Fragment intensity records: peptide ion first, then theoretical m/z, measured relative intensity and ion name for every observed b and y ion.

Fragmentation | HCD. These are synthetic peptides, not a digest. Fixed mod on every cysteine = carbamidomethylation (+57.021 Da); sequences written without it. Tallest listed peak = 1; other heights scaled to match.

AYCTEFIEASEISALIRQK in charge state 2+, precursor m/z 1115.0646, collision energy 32
235.1077  0.080 (b2)
395.1384  0.371 (b3)
431.2725  0.296 (y3)
496.1860  0.058 (b4)
544.3566  0.196 (y4)
625.2286  0.238 (b5)
657.4406  0.195 (y5)
728.4777  0.069 (y6)
772.2971  0.354 (b6)
802.9540  0.184 (y14++)
815.5098  0.568 (y7)
867.4753  0.052 (y15++)
885.3811  0.220 (b7)
917.9991  0.071 (y16++)
928.5938  0.297 (y8)
998.0144  0.255 (y17++)
1014.4237  0.066 (b8)
1057.6365  0.282 (y9)
1079.5460  0.143 (y18++)
1085.4608  0.137 (b9)
1144.6685  0.749 (y10)
1215.7056  0.669 (y11)
1344.7482  1.000 (y12)
1457.8323  0.357 (y13)
1604.9006  0.301 (y14)
1733.9432  0.065 (y15)

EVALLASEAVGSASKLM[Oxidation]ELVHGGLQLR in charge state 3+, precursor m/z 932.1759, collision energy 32
175.1190  0.204 (y1)
229.1183  0.355 (b2)
288.2030  0.058 (y2)
300.1554  1.000 (b3)
390.7274  0.080 (y7++)
413.2395  0.478 (b4)
416.2616  0.049 (y3)
440.2616  0.022 (y8++)
526.3235  0.171 (b5)
529.3456  0.021 (y4)
586.3671  0.062 (y5)
597.3607  0.101 (b6)
643.3886  0.368 (y6)
684.3926  0.032 (b7)
691.3846  0.027 (y12++)
755.4321  0.066 (y13++)
780.4475  0.464 (y7)
798.9481  0.060 (y14++)
813.4352  0.048 (b8)
834.4667  0.056 (y15++)
877.9827  0.063 (y16++)
879.5159  0.191 (y8)
884.4724  0.105 (b9)
906.4935  0.227 (y17++)
956.0276  0.159 (y18++)
983.5408  0.042 (b10)
991.5462  0.181 (y19++)
1056.0675  0.066 (y20++)
1099.5835  0.255 (y21++)
1105.0803  0.033 (b22++)
1121.6426  0.079 (y10)
1127.5942  0.047 (b12)
1133.5911  0.031 (b23++)
1135.1021  0.270 (y22++)
1191.6442  0.148 (y23++)
1268.6780  0.070 (y11)
1283.7047  0.041 (y25++)
1285.6635  0.033 (b14)
1381.7621  0.070 (y12)

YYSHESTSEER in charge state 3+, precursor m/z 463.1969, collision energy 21
175.1190  0.017 (y1)
260.6217  0.057 (y4++)
276.1161  0.011 (b4++)
304.1616  0.099 (y2)
311.1456  0.024 (y5++)
327.1339  0.099 (b2)
340.6374  0.051 (b5++)
384.1534  0.040 (b6++)
419.1829  0.006 (y7++)
433.2041  0.092 (y3)
434.6772  0.020 (b7++)
478.1932  0.004 (b8++)
487.7123  0.094 (y8++)
520.2361  0.191 (y4)
531.2283  1.000 (y9++)
542.7145  0.011 (b9++)
551.2249  0.013 (b4)
612.7600  0.813 (y10++)
621.2839  0.072 (y5)
680.2675  0.011 (b5)
708.3159  0.082 (y6)
767.2995  0.024 (b6)
837.3585  0.064 (y7)
868.3472  0.018 (b7)
955.3792  0.005 (b8)

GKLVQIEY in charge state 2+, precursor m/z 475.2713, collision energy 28
182.0812  1.000 (y1)
186.1237  0.142 (b2)
263.6710  0.077 (b5++)
299.2078  0.090 (b3)
311.1237  0.110 (y2)
320.2130  0.031 (b6++)
384.7343  0.017 (b7++)
398.2762  0.243 (b4)
424.2078  0.053 (y3)
526.3348  0.375 (b5)
552.2664  0.066 (y4)
639.4188  0.528 (b6)
768.4614  0.417 (b7)

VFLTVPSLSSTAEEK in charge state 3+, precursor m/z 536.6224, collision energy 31
147.1128  0.213 (y1)
247.1441  1.000 (b2)
276.1554  0.184 (y2)
360.2282  0.132 (b3)
405.1980  0.073 (y3)
461.2758  0.244 (b4)
476.2351  0.146 (y4)
524.7615  0.927 (y10++)
560.3442  0.263 (b5)
574.2957  0.129 (y11++)
577.2828  0.143 (y5)
664.3148  0.167 (y6)
751.3469  0.598 (y7)
864.4309  0.167 (y8)
951.4630  0.209 (y9)
1048.5157  0.522 (y10)

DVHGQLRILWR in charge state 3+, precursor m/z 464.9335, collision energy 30
175.1190  0.074 (y1)
215.1026  0.025 (b2)
294.1868  0.003 (y4++)
352.1616  0.061 (b3)
361.1983  0.026 (y2)
372.2374  0.003 (y5++)
403.7170  0.012 (b7++)
428.7794  0.020 (y6++)
460.2591  0.003 (b8++)
474.2823  0.035 (y3)
492.8087  0.039 (y7++)
516.8011  0.014 (b9++)
521.3195  1.000 (y8++)
537.2416  0.008 (b5)
587.3664  0.037 (y4)
589.8489  0.859 (y9++)
609.8408  0.003 (b10++)
639.3831  0.004 (y10++)

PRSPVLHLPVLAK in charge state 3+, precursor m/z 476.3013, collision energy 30
147.1128  0.306 (y1)
218.1499  0.169 (y2)
219.6266  0.019 (b4++)
254.1611  0.026 (b2)
264.1812  0.048 (y5++)
269.1608  0.022 (b5++)
325.7029  0.018 (b6++)
331.2340  0.172 (y3)
341.1932  0.039 (b3)
389.2527  0.166 (y7++)
394.2323  1.000 (b7++)
430.3024  0.040 (y4)
445.7947  0.029 (y8++)
450.7743  0.494 (b8++)
499.3007  0.129 (b9++)
527.3552  0.781 (y5)
537.3143  0.288 (b5)
548.8349  0.427 (b10++)
605.3770  0.149 (b11++)
640.4392  0.295 (y6)
640.8955  0.043 (b12++)
650.3984  0.812 (b6)
777.4981  0.124 (y7)
787.4573  0.158 (b7)
900.5414  0.152 (b8)

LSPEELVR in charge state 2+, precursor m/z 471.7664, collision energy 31
175.1190  0.064 (y1)
201.1234  0.105 (b2)
274.1874  0.025 (y2)
371.7083  1.000 (y6++)
387.2714  0.073 (y3)
415.2243  0.040 (y7++)
516.3140  0.315 (y4)
556.2613  0.003 (b5)
645.3566  0.332 (y5)
742.4094  0.462 (y6)
829.4414  0.062 (y7)

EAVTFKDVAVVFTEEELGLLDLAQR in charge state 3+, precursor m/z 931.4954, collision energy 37
175.1190  0.544 (y1)
201.0870  0.156 (b2)
300.1554  0.189 (b3)
303.1775  0.184 (y2)
374.2146  0.207 (y3)
401.2031  0.106 (b4)
481.2531  0.031 (b9++)
487.2987  0.739 (y4)
530.7873  0.059 (b10++)
548.2715  0.043 (b5)
580.3215  0.075 (b11++)
602.3256  0.478 (y5)
676.3665  0.050 (b6)
715.4097  0.406 (y6)
791.3934  0.110 (b7)
828.4938  0.207 (y7)
885.5153  1.000 (y8)
890.4618  0.089 (b8)
961.4989  0.225 (b9)
998.5993  0.276 (y9)
1060.5674  0.287 (b10)
1127.6418  0.129 (y10)
1159.6357  0.142 (b11)
1256.6844  0.088 (y11)
1306.7042  0.048 (b12)

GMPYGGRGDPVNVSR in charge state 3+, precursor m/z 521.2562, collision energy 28
175.1190  0.024 (y1)
189.0692  0.049 (b2)
262.1510  0.004 (y2)
336.1954  0.018 (y6++)
361.2194  0.005 (y3)
475.2623  0.074 (y4)
528.7809  0.015 (y10++)
557.2916  0.407 (y11++)
574.3307  0.006 (y5)
638.8233  0.474 (y12++)
671.3835  0.244 (y6)
687.3497  1.000 (y13++)
843.4319  0.005 (y8)

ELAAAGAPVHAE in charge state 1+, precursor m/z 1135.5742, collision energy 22
356.1565  0.204 (y3)
513.2667  0.035 (b6)
552.2776  1.000 (y5)
584.3038  0.110 (b7)
623.3148  0.089 (y6)
680.3362  0.200 (y7)
681.3566  0.034 (b8)
751.3734  0.120 (y8)
780.4250  0.174 (b9)
822.4105  0.084 (y9)
893.4476  0.098 (y10)
917.4839  0.516 (b10)
988.5211  0.489 (b11)
1006.5316  0.072 (y11)